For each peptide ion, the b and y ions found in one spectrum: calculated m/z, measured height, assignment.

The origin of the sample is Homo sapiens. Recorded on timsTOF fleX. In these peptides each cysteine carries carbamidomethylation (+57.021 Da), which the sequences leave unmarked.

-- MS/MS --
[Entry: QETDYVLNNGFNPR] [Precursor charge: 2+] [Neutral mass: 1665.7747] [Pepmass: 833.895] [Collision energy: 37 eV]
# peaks
704.347 : 10000 <y6>
736.315 : 3794 <b6>
849.399 : 6724 <b7>
931.474 : 7070 <y8>
1030.543 : 3965 <y9>
1193.606 : 5518 <y10>

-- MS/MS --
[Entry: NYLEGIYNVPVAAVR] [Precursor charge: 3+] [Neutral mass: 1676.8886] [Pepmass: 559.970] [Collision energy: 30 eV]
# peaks
711.451 : 5371 <y7>
825.494 : 5000 <y8>
967.452 : 8706 <b8>
988.557 : 10000 <y9>
1066.520 : 2222 <b9>

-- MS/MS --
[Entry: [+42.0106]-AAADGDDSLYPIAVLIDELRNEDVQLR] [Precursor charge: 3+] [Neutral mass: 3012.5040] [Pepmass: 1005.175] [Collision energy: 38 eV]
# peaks
806.936 : 3379 <y13(2+)>
858.348 : 5171 <b9>
873.442 : 3586 <y7>
997.057 : 10000 <y17(2+)>
1021.411 : 1379 <b10>
1078.589 : 4551 <y18(2+)>
1135.131 : 6758 <y19(2+)>
1178.647 : 6343 <y20(2+)>

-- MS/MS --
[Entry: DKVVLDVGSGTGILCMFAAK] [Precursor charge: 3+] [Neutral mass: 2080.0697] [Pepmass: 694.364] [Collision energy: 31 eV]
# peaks
556.286 : 6479 <y10(2+)>
826.467 : 5635 <b8>
840.411 : 3662 <y7>
913.499 : 1691 <b9>
953.495 : 6621 <y8>
970.520 : 2817 <b10>
1010.516 : 9858 <y9>
1071.568 : 7744 <b11>
1128.589 : 10000 <b12>

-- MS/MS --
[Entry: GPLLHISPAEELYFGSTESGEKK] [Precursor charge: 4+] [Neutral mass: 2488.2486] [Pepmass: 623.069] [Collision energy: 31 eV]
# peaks
629.346 : 10000 <b12(2+)>
673.335 : 4260 <y12(2+)>
718.425 : 5186 <b7>
886.423 : 5000 <y16(2+)>
886.515 : 2222 <b9>
922.448 : 2037 <y9>
1015.557 : 7593 <b10>
1069.516 : 5000 <y10>
1144.600 : 7964 <b11>

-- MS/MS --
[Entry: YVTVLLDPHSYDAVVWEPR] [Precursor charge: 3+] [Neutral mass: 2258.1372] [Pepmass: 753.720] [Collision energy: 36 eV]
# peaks
587.294 : 6001 <y4>
728.354 : 2583 <y12(2+)>
842.410 : 3750 <y14(2+)>
856.468 : 833 <y7>
898.952 : 4834 <y15(2+)>
901.503 : 2250 <b8>
948.486 : 917 <y16(2+)>
971.495 : 833 <y8>
994.494 : 1083 <b17(2+)>
999.010 : 5415 <y17(2+)>
1038.562 : 10000 <b9>
1048.544 : 2666 <y18(2+)>
1134.558 : 3667 <y9>

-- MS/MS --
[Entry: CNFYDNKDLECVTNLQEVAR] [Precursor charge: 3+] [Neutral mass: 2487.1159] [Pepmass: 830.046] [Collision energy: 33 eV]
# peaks
585.213 : 1818 <b4>
716.367 : 535 <y12(2+)>
830.343 : 10000 <b13(2+)>
930.500 : 4224 <y8>
943.906 : 2834 <b15(2+)>
952.463 : 2620 <y16(2+)>
1007.935 : 2566 <b16(2+)>
1029.569 : 1283 <y9>
1033.994 : 3477 <y17(2+)>
1057.404 : 1283 <b8>
1072.457 : 3584 <b17(2+)>
1107.528 : 3635 <y18(2+)>
1121.991 : 3530 <b18(2+)>
1157.509 : 535 <b19(2+)>
1170.488 : 2673 <b9>
1189.599 : 641 <y10>

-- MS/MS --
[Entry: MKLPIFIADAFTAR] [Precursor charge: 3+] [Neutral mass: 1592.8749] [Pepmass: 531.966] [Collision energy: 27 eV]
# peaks
730.432 : 10000 <b6>
843.516 : 9761 <b7>
1011.526 : 6665 <y9>
1029.580 : 9287 <b9>
1100.617 : 3096 <b10>